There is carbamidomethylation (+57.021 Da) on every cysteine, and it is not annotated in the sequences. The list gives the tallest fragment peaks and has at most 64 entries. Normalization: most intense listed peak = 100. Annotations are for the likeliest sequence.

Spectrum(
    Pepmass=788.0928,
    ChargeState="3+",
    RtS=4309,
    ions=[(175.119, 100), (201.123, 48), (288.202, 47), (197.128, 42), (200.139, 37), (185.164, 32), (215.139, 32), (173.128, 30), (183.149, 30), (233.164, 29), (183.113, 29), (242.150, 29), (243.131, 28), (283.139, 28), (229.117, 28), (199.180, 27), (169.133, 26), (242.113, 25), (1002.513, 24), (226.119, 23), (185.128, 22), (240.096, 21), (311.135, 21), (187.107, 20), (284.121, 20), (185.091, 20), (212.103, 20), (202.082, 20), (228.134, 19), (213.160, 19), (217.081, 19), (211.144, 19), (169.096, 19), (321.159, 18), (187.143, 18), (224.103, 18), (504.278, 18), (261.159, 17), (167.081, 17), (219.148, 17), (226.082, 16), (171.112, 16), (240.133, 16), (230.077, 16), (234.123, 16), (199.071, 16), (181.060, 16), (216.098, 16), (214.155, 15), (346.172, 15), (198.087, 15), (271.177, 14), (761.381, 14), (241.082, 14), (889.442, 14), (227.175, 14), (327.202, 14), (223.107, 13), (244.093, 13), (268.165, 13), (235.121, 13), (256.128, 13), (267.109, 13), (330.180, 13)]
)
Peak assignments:
y1+	175.119
y2+	288.202
y4+	504.278
y6+	761.381
y7+	889.442
y8+	1002.513
b3+	346.172
y2-NH3+	271.177
Peptide call: SSK[Carbamyl]LTPSGLFLSVLQQESEIR
Match probability: 0.35
Other candidates: [Carbamyl]-SSKLTPSGLFLSVLQQESEIR [0.05]

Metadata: The peptides result from digestion with trypsin. MS/MS fragmentation: HCD.